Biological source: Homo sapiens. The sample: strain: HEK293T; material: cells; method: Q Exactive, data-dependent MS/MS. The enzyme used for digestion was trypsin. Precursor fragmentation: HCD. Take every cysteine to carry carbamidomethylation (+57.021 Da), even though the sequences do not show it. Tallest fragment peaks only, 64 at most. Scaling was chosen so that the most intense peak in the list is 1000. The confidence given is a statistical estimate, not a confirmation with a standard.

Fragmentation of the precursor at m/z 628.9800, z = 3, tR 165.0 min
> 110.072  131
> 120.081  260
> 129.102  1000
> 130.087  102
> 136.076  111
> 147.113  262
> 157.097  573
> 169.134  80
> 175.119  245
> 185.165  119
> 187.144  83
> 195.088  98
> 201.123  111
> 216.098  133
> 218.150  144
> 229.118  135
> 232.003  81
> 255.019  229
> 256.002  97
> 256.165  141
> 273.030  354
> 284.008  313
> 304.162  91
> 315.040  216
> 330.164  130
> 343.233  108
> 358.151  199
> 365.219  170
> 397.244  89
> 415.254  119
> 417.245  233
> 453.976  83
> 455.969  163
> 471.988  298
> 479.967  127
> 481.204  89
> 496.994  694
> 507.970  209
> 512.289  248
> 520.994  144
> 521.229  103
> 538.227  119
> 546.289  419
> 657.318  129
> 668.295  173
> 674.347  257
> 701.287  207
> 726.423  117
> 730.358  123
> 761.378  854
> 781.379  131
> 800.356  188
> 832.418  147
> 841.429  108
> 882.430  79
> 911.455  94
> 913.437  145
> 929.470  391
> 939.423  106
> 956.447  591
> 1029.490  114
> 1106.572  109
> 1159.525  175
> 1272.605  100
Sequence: (+43.01)-IVYGHLDDPASQEIER
Confidence in the match: fairly confident, 90%
Modifications: carbamylation on the N-terminus; Formula: C81H125N23O29; Monoisotopic mass: 1883.9014 Da; Residues whose order the peaks leave open: Y3-H5
Explained peaks: immonium H at 110.072, a1 at 129.102, immonium Y at 136.076, b1 at 157.097, y1 at 175.119, int. GH at 195.088, int. LD-CO at 201.123, int. SQ at 216.098, int. LD at 229.118, b2 at 256.165, y2 at 304.162, int. YGH at 358.151, y3 at 417.245, int. HLDD at 481.204, y4 at 546.289, y5-NH3 at 657.318, y5 at 674.347, y6 at 761.378, y7 at 832.418, y8-H2O at 911.455, y8 at 929.470, b8 at 956.447, y10 at 1159.525, y11 at 1272.605
Probably co-isolated: RGFCFITFKEEEPVK (3+, m/z 629.65): y1 at 147.113, y3 at 343.233, b4 at 521.229, b5 at 668.295, y6 at 730.358, b6 at 781.379, b7 at 882.430, y9 at 1106.572